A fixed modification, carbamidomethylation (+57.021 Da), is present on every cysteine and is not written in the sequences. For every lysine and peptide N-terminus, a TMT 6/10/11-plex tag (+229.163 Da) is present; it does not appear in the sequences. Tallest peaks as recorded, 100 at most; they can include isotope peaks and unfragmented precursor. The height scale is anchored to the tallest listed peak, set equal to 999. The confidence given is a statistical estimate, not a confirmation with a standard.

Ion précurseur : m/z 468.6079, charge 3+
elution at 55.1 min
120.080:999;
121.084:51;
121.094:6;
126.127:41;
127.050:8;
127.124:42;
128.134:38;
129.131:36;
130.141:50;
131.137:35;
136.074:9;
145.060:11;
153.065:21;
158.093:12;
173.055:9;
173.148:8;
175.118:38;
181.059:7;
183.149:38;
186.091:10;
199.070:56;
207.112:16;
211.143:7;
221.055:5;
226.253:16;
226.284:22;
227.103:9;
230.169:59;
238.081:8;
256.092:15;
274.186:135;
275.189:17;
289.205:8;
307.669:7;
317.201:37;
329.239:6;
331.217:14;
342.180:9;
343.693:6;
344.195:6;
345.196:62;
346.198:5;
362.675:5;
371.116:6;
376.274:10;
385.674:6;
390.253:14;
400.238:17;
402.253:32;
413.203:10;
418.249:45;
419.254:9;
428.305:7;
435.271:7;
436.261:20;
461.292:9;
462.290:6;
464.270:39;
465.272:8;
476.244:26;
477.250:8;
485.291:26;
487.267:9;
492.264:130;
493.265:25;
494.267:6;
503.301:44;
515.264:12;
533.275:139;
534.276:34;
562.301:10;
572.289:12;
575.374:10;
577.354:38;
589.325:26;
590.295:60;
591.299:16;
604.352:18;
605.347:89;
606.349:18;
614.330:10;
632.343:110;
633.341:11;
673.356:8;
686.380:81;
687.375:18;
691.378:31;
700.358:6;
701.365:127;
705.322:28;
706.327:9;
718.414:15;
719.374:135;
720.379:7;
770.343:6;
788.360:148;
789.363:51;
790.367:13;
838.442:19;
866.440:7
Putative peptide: DFILPISDVR (prob. 99%)
Elemental formula: C62[13C]4H107N14[15N]O18
Share of listed intensity explained: 58%
Backbone bonds with an ion: 8 of 9
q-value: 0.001
Protein: Monofunctional C1-tetrahydrofolate synthase, mitochondrial (MTHFD1L, Q6UB35)
Protein positions: 926-935
Measured neutral mass: 1402.802 Da
Fragment ions: {"120.080": "immonium F", "274.186": "y2", "492.264": "b2", "605.347": "b3", "686.380": "y6", "345.196": "b1", "230.169": "whole tag", "121.084": "immonium F M+1", "130.141": "tag reporter", "127.124": "tag reporter", "126.127": "tag reporter", "464.270": "a2", "175.118": "y1", "128.134": "tag reporter", "577.354": "a3", "183.149": "int(LP-CO)", "317.201": "a1", "129.131": "tag reporter", "131.137": "tag reporter", "589.325": "y5", "476.244": "y4", "493.265": "b2 M+1", "606.349": "b3 M+1", "275.189": "y2 M+1", "400.238": "y7++", "158.093": "y1-NH3", "413.203": "int(PISD)", "477.250": "y4 M+1", "465.272": "a2 M+1", "211.143": "int(LP)", "494.267": "b2 M+2", "343.693": "y6++", "346.198": "b1 M+1"}

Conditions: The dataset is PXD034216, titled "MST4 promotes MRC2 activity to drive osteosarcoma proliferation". Organism: Homo sapiens. Sample details: strain: SaOS-2; material: osteosarcoma cells; tmt mix: MST4 overexpression and empty vector control, three replicates each. Enzyme: trypsin. The peptide ions were fragmented by HCD; the mass spectrometer was Orbitrap Fusion.